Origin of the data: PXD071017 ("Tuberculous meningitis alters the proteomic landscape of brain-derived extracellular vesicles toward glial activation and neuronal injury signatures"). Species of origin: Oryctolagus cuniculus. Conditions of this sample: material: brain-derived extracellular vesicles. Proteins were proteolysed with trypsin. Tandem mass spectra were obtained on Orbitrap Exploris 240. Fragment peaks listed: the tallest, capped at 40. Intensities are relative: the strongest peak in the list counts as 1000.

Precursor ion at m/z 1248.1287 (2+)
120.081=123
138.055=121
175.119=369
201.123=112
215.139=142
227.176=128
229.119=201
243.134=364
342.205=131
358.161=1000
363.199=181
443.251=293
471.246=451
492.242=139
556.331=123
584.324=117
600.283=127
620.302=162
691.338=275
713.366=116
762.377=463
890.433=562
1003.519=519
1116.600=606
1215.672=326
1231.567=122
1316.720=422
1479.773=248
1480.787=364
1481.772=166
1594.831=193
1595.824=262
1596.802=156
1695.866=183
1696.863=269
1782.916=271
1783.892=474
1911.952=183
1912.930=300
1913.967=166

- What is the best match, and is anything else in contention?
  LEDLLESTDYTVLLQAAQETSR (prob. 99%)

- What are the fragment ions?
  y1 175.119
TV internal 201.123
a2 215.139
LL internal 227.176
DL internal 229.119
b2 243.134
DLL internal 342.205
b3 358.161
y3 363.199
a4 443.251
b4 471.246
y4 492.242
a5 556.331
b5 584.324
y5 620.302
y6 691.338
b6 713.366
y7 762.377
y8 890.433
y9 1003.519
y10 1116.600
y11 1215.672
y12 1316.720
y13 1479.773
y13 13C 1480.787
y15 1695.866
y15 13C 1696.863
y17 1911.952

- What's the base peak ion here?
  The signal at m/z 358.161 is annotated b3: the first 3 residues (LED), charge 1+.